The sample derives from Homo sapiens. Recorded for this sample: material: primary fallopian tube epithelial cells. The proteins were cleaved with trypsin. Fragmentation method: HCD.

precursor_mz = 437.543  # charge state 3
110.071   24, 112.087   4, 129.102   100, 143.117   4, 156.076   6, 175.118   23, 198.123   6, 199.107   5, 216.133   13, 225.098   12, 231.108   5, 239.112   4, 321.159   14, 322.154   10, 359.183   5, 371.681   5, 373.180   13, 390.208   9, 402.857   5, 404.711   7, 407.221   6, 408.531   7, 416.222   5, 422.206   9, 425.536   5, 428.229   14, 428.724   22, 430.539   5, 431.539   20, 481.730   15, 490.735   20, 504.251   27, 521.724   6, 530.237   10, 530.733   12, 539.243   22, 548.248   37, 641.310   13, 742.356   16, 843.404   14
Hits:
* SKN(+0.98)HTTHNQSR (high, 99%)
Chemical formula: C51H83N21O20 | Calculated mass: 1309.6123 Da | Matched intensity: 57% | Protein: Large ribosomal subunit protein eL29 (RPL29, P47914) | Location: 4-14 | Organism: Homo sapiens | Measured neutral mass: 1309.607 Da | Order not shown by the fragments: Q9-S10
Matched peaks:
y1	175.118
y3	390.208
y4	504.251
y5	641.310
y5 2+	321.159
y6	742.356
y6 2+	371.681
y7	843.404
y7 2+	422.206
y8 2+	490.735
y9 2+	548.248
y10 3+	408.531
b2	216.133
y3-NH3	373.180
y8-H2O 2+	481.730
y9-H2O 2+	539.243
b2-H2O	198.123
b2-NH3	199.107
precursor-H2O 3+	431.539
internal-HT	239.112
immonium H	110.071
immonium R-NH3	112.087